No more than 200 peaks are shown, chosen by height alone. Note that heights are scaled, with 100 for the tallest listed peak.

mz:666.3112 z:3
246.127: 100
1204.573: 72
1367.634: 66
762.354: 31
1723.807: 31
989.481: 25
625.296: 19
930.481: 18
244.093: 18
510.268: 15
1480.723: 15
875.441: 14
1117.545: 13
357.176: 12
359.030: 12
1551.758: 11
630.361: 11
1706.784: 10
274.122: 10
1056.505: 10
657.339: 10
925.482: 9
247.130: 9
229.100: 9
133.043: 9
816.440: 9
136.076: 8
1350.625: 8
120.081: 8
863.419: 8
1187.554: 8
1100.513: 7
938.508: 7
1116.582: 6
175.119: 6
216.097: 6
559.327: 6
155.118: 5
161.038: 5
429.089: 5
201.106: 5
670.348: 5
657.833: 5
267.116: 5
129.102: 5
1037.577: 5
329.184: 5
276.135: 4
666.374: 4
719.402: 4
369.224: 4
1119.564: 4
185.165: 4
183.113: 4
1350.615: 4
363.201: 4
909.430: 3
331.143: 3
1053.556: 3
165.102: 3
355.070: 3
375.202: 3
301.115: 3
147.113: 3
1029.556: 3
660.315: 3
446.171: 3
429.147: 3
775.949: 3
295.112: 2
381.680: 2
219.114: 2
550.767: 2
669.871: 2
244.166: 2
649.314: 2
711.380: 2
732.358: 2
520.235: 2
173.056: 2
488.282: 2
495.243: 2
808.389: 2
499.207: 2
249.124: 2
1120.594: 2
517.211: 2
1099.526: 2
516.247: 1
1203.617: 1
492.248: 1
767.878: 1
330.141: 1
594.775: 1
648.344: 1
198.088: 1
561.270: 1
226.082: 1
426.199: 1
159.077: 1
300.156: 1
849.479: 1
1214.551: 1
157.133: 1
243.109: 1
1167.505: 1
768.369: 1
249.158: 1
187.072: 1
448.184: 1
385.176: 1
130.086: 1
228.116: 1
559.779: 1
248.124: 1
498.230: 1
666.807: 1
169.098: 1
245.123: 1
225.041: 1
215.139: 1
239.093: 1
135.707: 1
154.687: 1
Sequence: C[Carbamidomethyl]IGDALYSQNLHDFTSR, probability 0.99
Monoisotopic mass: 1995.9109 Da
Precursor mass error: +0.4 ppm
Bonds covered: 14 of 16
Protein: Uncharacterized protein C05D11.1-like (LOC113501061, A0A7E5WAX2)
Fragment assignments: F immonium = 120.081; a1 = 133.043; Y immonium = 136.076; int DA-CO = 159.077; int GD = 173.056; y1 = 175.119; int DA = 187.072; int SQ-H2O = 198.088; int SQ = 216.097; int QN = 243.109; int GDA = 244.093; y2-NH3 = 245.123; a2 = 246.127; a2 13C = 247.130; int FT = 249.124; b2 = 274.122; int DAL = 300.156; int SQN = 330.141; b3 = 331.143; int IGDA = 357.176; y3 = 363.201; y6 2+ = 381.680; b4 = 446.171; int LYSQ = 492.248; y8 2+ = 495.243; y4 = 510.268; b5 = 517.211; y9-NH3 2+ = 550.767; y5 = 625.296; prec-H2O 3+ = 660.315; y12-NH3 2+ = 732.358; y6 = 762.354; y13-NH3 2+ = 767.878; y7 = 875.441; y8 = 989.481; y9-H2O = 1099.526; y9-NH3 = 1100.513; y9 = 1117.545; y10-NH3 = 1187.554; y10 = 1204.573; y11-NH3 = 1350.615; y11 = 1367.634; y12 = 1480.723; y13 = 1551.758; y15-NH3 = 1706.784; y15 = 1723.807

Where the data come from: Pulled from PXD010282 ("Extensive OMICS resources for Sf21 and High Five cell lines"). Species listed for the study: Spodoptera frugiperda and Trichoplusia ni. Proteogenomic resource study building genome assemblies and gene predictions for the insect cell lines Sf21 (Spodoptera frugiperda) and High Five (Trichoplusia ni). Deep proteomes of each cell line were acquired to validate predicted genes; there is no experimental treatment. Experimental condition: strain: High Five; material: cells; extract: tryptic peptides, high pH reversed-phase prefractionated; method: MaxQuant Andromeda peak list, HCD FTMS. Proteolysis was carried out with trypsin. Peaks come from MaxQuant's processed lists, in which most multiply charged fragments are given as 1+.